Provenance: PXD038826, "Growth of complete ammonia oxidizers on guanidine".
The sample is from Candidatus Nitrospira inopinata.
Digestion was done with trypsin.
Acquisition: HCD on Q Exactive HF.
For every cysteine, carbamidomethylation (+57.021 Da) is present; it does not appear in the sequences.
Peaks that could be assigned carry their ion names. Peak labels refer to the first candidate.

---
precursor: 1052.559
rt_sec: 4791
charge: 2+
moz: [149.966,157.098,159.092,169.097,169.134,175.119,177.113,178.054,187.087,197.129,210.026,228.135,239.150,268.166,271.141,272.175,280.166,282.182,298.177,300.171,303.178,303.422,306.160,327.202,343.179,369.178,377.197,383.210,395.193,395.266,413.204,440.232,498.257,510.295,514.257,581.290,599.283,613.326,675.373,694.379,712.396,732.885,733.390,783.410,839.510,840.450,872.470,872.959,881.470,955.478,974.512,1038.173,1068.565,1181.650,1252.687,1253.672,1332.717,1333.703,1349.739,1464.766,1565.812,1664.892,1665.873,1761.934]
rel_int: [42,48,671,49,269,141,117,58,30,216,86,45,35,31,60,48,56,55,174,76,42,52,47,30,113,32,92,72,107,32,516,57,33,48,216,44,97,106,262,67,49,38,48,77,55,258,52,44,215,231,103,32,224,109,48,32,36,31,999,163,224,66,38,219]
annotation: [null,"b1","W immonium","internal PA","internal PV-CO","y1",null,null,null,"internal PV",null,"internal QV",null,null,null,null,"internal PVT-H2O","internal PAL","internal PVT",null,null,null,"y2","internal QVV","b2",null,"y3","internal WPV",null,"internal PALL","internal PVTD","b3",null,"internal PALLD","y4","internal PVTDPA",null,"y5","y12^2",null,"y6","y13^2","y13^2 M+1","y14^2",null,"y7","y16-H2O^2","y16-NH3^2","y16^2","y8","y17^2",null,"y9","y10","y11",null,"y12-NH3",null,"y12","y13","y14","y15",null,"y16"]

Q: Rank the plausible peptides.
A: [Carbamyl]-LWPVTDPALLDQVVHAMR (very likely)

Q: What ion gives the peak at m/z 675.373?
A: Assignment for m/z 675.373: y12^2, i.e. the last 12 residues (PALLDQVVHAMR), charge 2+.

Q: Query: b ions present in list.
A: b1, b2 and b3.